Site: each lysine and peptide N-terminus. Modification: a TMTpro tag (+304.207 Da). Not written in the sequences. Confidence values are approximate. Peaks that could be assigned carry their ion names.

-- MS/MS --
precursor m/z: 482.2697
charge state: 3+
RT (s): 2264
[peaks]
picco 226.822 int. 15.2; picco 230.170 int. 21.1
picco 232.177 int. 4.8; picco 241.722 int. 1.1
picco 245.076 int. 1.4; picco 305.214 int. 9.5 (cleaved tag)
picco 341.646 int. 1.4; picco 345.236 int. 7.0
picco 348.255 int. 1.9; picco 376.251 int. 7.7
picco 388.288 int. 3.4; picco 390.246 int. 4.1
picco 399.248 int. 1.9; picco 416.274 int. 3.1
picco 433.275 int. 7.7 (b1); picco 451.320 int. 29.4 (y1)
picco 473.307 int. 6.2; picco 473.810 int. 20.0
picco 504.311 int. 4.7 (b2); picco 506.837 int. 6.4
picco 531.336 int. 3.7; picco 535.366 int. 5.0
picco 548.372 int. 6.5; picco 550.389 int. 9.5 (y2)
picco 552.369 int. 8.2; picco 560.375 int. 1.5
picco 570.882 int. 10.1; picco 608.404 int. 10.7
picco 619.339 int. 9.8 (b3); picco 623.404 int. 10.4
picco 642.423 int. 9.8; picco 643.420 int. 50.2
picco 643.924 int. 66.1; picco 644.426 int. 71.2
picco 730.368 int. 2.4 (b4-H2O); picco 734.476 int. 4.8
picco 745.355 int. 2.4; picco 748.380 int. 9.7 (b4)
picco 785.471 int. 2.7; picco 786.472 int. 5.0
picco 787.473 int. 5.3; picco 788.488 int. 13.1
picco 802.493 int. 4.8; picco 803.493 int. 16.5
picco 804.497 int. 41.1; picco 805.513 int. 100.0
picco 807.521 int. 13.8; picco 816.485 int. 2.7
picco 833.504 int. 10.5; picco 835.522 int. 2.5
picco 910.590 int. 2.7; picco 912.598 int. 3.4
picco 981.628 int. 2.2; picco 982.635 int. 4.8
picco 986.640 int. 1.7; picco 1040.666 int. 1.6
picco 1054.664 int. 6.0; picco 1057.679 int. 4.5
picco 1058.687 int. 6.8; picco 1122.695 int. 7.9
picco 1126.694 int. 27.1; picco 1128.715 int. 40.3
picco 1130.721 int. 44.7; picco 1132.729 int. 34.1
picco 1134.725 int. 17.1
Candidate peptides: {"QADEM(+15.99)VK": "strong, 90%"}
PTMs: oxidation on M5
Chemical formula: C49[13C]14H107N11[15N]4O20S
Error: -1.1 ppm
Backbone bonds with an ion: 6 of 6
Observed mass: 1443.787 Da

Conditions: Proteolysis: trypsin. Measurements were performed with Orbitrap Fusion Lumos as the instrument.